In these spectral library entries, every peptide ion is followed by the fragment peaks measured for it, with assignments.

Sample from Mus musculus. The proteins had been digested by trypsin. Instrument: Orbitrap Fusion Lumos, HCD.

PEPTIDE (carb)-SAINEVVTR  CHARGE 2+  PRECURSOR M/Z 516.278
[120.080] 0.06
[129.101] 0.08
[133.042] 0.08
[136.075] 0.06
[147.112] 0.09
[157.134] 0.06
[175.118] 0.09 "y1+"
[178.053] 0.06
[178.265] 0.17
[184.072] 0.34 "b2-H2O+"
[202.082] 0.11 "b2+"
[221.084] 0.07
[239.095] 0.06
[276.165] 0.09 "y2+"
[287.170] 0.08 "a3+"
[288.082] 0.11
[315.167] 0.10 "b3+"
[343.157] 0.05
[358.208] 0.09 "y3-NH3+"
[369.192] 0.14
[375.236] 0.17 "y3+"
[474.305] 0.21 "y4+"
[526.234] 0.08
[533.283] 0.10
[545.366] 0.05
[566.252] 0.06
[574.759] 0.32
[585.279] 0.12
[603.343] 0.22 "y5+"
[632.400] 0.23
[676.285] 0.22
[700.363] 0.10 "y6-NH3+"
[717.249] 0.06
[717.388] 1.00 "y6+"
[728.354] 0.05
[759.431] 0.05
[789.372] 0.10
[830.475] 0.19 "y7+"
[860.490] 0.06
[901.507] 0.09 "y8+"
Reliability: 90%

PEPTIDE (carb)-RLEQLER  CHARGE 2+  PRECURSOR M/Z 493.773
[120.080] 0.04
[127.086] 0.04
[129.102] 0.10
[130.086] 0.03
[136.076] 0.10
[147.113] 0.04
[158.093] 0.02 "y1-NH3+"
[175.089] 0.04
[175.119] 0.23 "y1+"
[178.265] 0.07
[183.087] 0.02
[200.101] 0.03
[210.025] 0.05
[217.136] 0.08
[244.166] 0.07
[249.097] 0.03
[251.150] 0.03
[283.142] 0.05
[425.213] 0.03 "b3-NH3+"
[442.242] 0.04 "b3+"
[458.282] 0.02
[463.756] 0.09
[472.269] 0.41
[476.748] 0.02
[484.773] 0.02
[485.259] 1.00 "precursor-NH3++"
[545.302] 0.05 "y4+"
[570.300] 0.04 "b4+"
[582.848] 0.04
[638.365] 0.03
[653.682] 0.03
[675.329] 0.07
[683.384] 0.03 "b5+"
[729.437] 0.02
[742.297] 0.06
[787.426] 0.07 "y6+"
[795.398] 0.05 "b6-NH3+"
[812.425] 0.06 "b6+"
[822.403] 0.03
[866.468] 0.03
Reliability: 85%

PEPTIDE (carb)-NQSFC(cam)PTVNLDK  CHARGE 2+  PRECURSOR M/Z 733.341
[124.105] 0.06
[128.890] 0.07
[147.112] 0.10 "y1+"
[156.009] 0.11
[158.056] 0.10 "b1+"
[178.053] 0.46
[178.259] 0.47
[203.966] 0.08
[210.023] 0.32
[235.736] 0.09
[243.107] 0.17
[260.196] 0.13
[262.136] 0.10 "y2+"
[276.253] 0.09
[286.112] 0.25 "b2+"
[320.059] 0.10
[338.109] 0.15
[355.134] 0.29 "b3-H2O+"
[373.148] 0.18 "b3+"
[430.265] 0.12
[489.266] 0.18 "y4+"
[508.245] 1.00
[525.242] 0.19
[557.225] 0.14
[593.240] 0.20
[614.240] 0.21
[645.799] 0.12 "y11-H2O++"
[689.375] 0.12 "y6+"
[786.432] 0.67 "y7+"
[845.387] 0.14
[927.527] 0.17
[946.466] 0.48 "y8+"
[947.443] 0.14
[956.158] 0.12
[1093.527] 0.26 "y9+"
[1180.551] 0.32 "y10+"
[1180.830] 0.13
[1206.540] 0.12
Reliability: 90%

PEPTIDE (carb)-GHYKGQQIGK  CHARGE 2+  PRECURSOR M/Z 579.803
[129.103] 0.17 "y1-H2O+"
[147.113] 0.13 "y1+"
[167.092] 0.08
[175.119] 0.12
[178.257] 0.08
[186.123] 0.11 "y2-H2O+"
[195.088] 0.15
[198.086] 0.10
[204.134] 0.47 "y2+"
[210.099] 0.13 "a2+"
[238.093] 0.60 "b2+"
[299.135] 0.12
[317.216] 0.16 "y3+"
[370.172] 0.18
[401.158] 0.21 "b3+"
[455.728] 0.09
[464.244] 0.09
[471.750] 0.15
[507.269] 0.09
[529.791] 0.24 "y9++"
[540.778] 0.12
[557.792] 0.23
[558.300] 1.00
[562.280] 0.09
[570.290] 0.14
[570.794] 0.37 "precursor-H2O++"
[571.293] 0.58 "precursor-NH3++"
[600.301] 0.15
[601.298] 0.25
[630.356] 0.34 "y6+"
[671.341] 0.27
[714.335] 0.09 "b6+"
[758.453] 0.36 "y7+"
[770.407] 0.16
[816.386] 0.11
[841.451] 0.13
[842.392] 0.16 "b7+"
[912.467] 0.08
[921.522] 0.40 "y8+"
[955.473] 0.15 "b8+"
Reliability: 85%

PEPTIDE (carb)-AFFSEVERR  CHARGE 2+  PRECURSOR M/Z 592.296
[120.081] 0.29 "imm. F"
[136.075] 0.07
[157.133] 0.09
[173.128] 0.05
[175.119] 0.23 "y1+"
[178.258] 0.14
[185.128] 0.10
[210.024] 0.07
[262.119] 0.25 "b2+"
[280.169] 0.06 "y4++"
[331.219] 0.23 "y2+"
[355.068] 0.17
[409.185] 0.10 "b3+"
[443.236] 0.07 "y3-NH3+"
[461.741] 0.10 "y7++"
[535.272] 0.10 "y8++"
[537.313] 0.42
[542.307] 0.05 "y4-NH3+"
[559.325] 0.06 "y4+"
[560.895] 0.11
[562.280] 0.05
[570.793] 1.00
[583.288] 0.08 "precursor-H2O++"
[583.783] 0.85 "precursor-NH3++"
[607.250] 0.06 "b5-H2O+"
[671.352] 0.05 "y5-NH3+"
[685.360] 0.05
[707.419] 0.10
[758.376] 0.25 "y6-NH3+"
[775.401] 0.07 "y6+"
[808.470] 0.09
[898.382] 0.05
[899.372] 0.06
[900.381] 0.07
[905.445] 0.15 "y7-NH3+"
[922.459] 0.06 "y7+"
[998.439] 0.05
[1009.468] 0.06 "b8+"
[1027.494] 0.05
[1052.522] 0.05 "y8-NH3+"
Reliability: 90%